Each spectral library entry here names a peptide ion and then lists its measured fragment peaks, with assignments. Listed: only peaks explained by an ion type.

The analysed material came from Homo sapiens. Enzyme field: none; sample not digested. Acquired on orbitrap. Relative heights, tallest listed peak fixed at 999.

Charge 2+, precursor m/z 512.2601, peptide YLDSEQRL
BEGIN PEAKS
x=84.045 | height=25 | label=imm E-H2O
x=86.097 | height=243 | label=imm L/I
x=101.071 | height=20 | label=imm Q
x=136.076 | height=999 | label=imm Y
x=229.119 | height=10 | label=LD internal
x=249.161 | height=646 | label=a2
x=277.155 | height=70 | label=b2
x=392.185 | height=16 | label=b3
x=416.262 | height=107 | label=y3
x=545.308 | height=23 | label=y4
x=632.338 | height=297 | label=y5
x=729.356 | height=34 | label=y6-H2O
x=730.342 | height=31 | label=y6-NH3
x=747.365 | height=833 | label=y6
x=860.448 | height=162 | label=y7
END PEAKS
Assignment confidence: 0.99

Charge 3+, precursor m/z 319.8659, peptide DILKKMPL
BEGIN PEAKS
x=84.081 | height=81 | label=imm K-NH3
x=86.097 | height=999 | label=imm L/I
x=88.040 | height=113 | label=a1
x=104.053 | height=52 | label=imm M
x=132.102 | height=145 | label=y1
x=201.124 | height=410 | label=a2
x=229.119 | height=17 | label=b2
x=229.155 | height=220 | label=y2
x=242.186 | height=19 | label=LK internal
x=360.198 | height=34 | label=y3
x=370.281 | height=16 | label=LKK internal
x=388.239 | height=34 | label=KKM internal
x=485.290 | height=20 | label=KKMP internal
x=488.291 | height=42 | label=y4
x=501.322 | height=32 | label=LKKM internal
x=616.386 | height=86 | label=y5
x=729.469 | height=75 | label=y6
x=957.581 | height=90 | label=p
END PEAKS
Assignment confidence: 0.99

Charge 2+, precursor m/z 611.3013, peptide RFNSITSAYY
BEGIN PEAKS
x=86.097 | height=262 | label=imm L/I
x=120.081 | height=37 | label=imm F
x=136.076 | height=999 | label=imm Y
x=182.082 | height=318 | label=y1
x=187.145 | height=33 | label=IT-CO internal
x=207.114 | height=41 | label=AY-CO internal
x=215.139 | height=15 | label=IT internal
x=235.110 | height=17 | label=AY internal
x=345.146 | height=138 | label=y2
x=360.196 | height=14 | label=b6 2+
x=505.254 | height=74 | label=b4
x=590.339 | height=12 | label=a5
x=618.335 | height=65 | label=b5
x=701.376 | height=22 | label=b6-H2O
x=719.383 | height=19 | label=b6
x=778.428 | height=23 | label=a7
x=788.409 | height=148 | label=b7-H2O
x=806.422 | height=127 | label=b7
x=849.460 | height=300 | label=a8
x=877.452 | height=508 | label=b8
x=1012.526 | height=206 | label=a9
x=1040.520 | height=164 | label=b9
END PEAKS
Assignment confidence: 0.99

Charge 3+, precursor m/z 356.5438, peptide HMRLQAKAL
BEGIN PEAKS
x=84.045 | height=51 | label=imm Q-NH3
x=84.082 | height=280 | label=imm K-NH3
x=86.097 | height=999 | label=imm L/I
x=104.054 | height=15 | label=imm M
x=110.072 | height=644 | label=imm H
x=132.102 | height=261 | label=y1
x=200.140 | height=32 | label=AK internal
x=203.139 | height=35 | label=y2
x=269.108 | height=20 | label=b2
x=333.681 | height=47 | label=b5 2+
x=369.197 | height=28 | label=b6 2+
x=638.354 | height=13 | label=a5
x=666.349 | height=51 | label=b5
x=709.392 | height=68 | label=a6
x=737.392 | height=65 | label=b6
x=865.480 | height=145 | label=b7
x=918.509 | height=62 | label=b8-H2O
x=936.523 | height=38 | label=b8
x=1067.616 | height=145 | label=p
END PEAKS
Assignment confidence: 0.99

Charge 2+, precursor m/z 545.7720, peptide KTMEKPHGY
BEGIN PEAKS
x=84.044 | height=54 | label=imm E-H2O
x=84.082 | height=999 | label=imm K-NH3
x=101.108 | height=79 | label=a1
x=102.055 | height=12 | label=imm E
x=104.054 | height=16 | label=imm M
x=110.072 | height=108 | label=imm H
x=136.076 | height=61 | label=imm Y
x=182.082 | height=17 | label=y1
x=212.140 | height=16 | label=b2-H2O
x=213.123 | height=12 | label=b2-NH3
x=230.150 | height=23 | label=b2
x=239.104 | height=24 | label=y2
x=363.215 | height=13 | label=KPH internal
x=376.163 | height=69 | label=y3
x=455.201 | height=120 | label=y4-H2O
x=473.215 | height=217 | label=y4
x=601.308 | height=53 | label=y5
x=730.351 | height=78 | label=y6
x=852.437 | height=19 | label=b7
x=861.393 | height=188 | label=y7
x=944.435 | height=23 | label=y8-H2O
x=962.443 | height=286 | label=y8
x=1090.530 | height=166 | label=p
END PEAKS
Assignment confidence: 0.99